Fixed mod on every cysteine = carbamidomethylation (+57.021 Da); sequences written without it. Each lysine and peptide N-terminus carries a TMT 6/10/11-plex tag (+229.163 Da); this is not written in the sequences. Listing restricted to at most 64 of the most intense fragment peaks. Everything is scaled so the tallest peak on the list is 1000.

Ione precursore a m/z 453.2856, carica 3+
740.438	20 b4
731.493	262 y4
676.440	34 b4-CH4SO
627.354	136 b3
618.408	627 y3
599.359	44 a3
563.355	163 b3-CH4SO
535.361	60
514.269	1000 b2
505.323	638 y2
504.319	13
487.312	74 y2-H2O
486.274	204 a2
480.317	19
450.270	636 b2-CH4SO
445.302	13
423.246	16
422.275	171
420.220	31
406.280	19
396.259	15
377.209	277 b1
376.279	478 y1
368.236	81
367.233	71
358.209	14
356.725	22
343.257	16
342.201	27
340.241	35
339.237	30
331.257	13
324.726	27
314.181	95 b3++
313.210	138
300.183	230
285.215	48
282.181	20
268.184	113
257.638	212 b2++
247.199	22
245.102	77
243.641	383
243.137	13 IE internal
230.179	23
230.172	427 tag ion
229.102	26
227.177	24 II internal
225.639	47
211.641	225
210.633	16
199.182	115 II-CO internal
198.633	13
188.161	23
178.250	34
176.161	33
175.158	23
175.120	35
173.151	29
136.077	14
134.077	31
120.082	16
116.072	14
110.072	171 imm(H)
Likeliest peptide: M[+15.9949]HIIIEK (secure)
Molecular formula: C56[13C]8H110N12[15N]2O15S; Bond coverage: 6 of 6; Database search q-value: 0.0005; Source protein: GCN5-related N-acetyltransferase (Dhaf_2092, B8FRZ0); Position in protein: 1-7; Precursor neutral mass: 1356.835 Da

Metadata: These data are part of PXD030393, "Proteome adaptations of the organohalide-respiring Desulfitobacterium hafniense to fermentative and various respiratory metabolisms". Organism: Desulfitobacterium hafniense DCB-2. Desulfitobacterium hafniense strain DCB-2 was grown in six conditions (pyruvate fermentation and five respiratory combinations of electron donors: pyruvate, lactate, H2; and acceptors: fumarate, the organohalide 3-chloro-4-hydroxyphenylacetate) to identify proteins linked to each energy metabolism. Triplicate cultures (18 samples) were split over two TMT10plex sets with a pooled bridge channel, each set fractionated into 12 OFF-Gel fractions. Conditions of this sample: strain: DCB-2; material: cells; extract: OFF-Gel peptide fraction; fraction: 09. Protease for the digest: trypsin. Recorded with HCD fragmentation (instrument: Orbitrap Fusion Lumos).